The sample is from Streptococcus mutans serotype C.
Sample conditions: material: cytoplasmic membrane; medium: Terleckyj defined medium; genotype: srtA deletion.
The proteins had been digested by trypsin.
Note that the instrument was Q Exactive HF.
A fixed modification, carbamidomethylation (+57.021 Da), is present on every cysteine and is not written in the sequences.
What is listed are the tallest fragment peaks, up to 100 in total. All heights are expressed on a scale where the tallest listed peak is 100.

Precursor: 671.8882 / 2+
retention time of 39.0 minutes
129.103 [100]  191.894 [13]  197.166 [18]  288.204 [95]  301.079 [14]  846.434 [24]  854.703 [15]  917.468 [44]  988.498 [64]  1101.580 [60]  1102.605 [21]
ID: KILAAAGVSEDIR
Match probability: 90%
Not ruled out: none found
Modifications: none; Elemental formula: C58H103N17O19; Calculated monoisotopic mass: 1341.7616 Da; Share of listed intensity explained: 61%; Backbone bonds with an ion: 5 of 12; Precursor neutral mass: 1341.762 Da
Peak labels: [(288.204, "y2"), (988.498, "y10"), (1101.580, "y11"), (917.468, "y9"), (846.434, "y8")]